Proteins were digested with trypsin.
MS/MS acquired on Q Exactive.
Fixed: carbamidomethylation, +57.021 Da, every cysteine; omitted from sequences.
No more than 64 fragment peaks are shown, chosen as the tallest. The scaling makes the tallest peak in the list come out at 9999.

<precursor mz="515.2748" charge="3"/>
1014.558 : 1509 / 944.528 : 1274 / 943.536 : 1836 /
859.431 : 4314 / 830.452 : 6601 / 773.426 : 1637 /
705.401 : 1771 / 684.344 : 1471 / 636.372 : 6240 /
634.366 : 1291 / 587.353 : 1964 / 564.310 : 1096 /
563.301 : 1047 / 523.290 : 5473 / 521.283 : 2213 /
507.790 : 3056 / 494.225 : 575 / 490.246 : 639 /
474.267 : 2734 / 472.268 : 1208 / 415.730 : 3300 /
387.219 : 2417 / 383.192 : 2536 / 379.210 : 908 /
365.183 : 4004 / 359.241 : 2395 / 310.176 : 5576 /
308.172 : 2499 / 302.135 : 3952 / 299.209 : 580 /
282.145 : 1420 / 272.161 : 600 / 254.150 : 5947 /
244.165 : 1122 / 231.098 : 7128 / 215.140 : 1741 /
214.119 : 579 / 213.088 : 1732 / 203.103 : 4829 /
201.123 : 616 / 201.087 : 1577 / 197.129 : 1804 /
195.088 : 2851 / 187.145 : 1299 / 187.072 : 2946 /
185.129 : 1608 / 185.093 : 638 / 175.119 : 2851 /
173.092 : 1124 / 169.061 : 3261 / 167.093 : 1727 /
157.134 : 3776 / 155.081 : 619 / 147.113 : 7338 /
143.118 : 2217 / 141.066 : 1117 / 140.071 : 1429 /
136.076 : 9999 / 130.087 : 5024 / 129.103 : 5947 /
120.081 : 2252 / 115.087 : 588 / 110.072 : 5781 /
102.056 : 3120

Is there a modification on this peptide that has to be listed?
No modifications to list.

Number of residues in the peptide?
Its length is 15 residues.

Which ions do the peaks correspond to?
mz,ion
147.113,y1
310.176,y2
523.290,y5
636.372,y6
773.426,y7
387.219,y7^2+
830.452,y8
415.730,y8^2+
943.536,y9
472.268,y9^2+
507.790,y10^2+
187.072,b2
129.103,y1-H2O
130.087,y1-NH3
563.301,y11-H2O^2+
169.061,b2-H2O
282.145,b3-H2O
383.192,b4-H2O
102.056,a1
272.161,a3
157.134,int(AL-CO)
167.093,int(GH-CO)
173.092,int(EA-CO)
185.129,int(AL)
187.145,int(IT-CO)
195.088,int(GH)
197.129,int(IT-H2O)
201.087,int(EA)
203.103,int(TE-CO)
213.088,int(TE-H2O)
214.119,int(GGV)
215.140,int(IT)
231.098,int(TE)
302.135,int(TEA)
308.172,int(LGH)
379.210,int(ALGH)
110.072,H immonium
136.076,Y immonium

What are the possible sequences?
EGITEALGHLGGVYK, probability 99%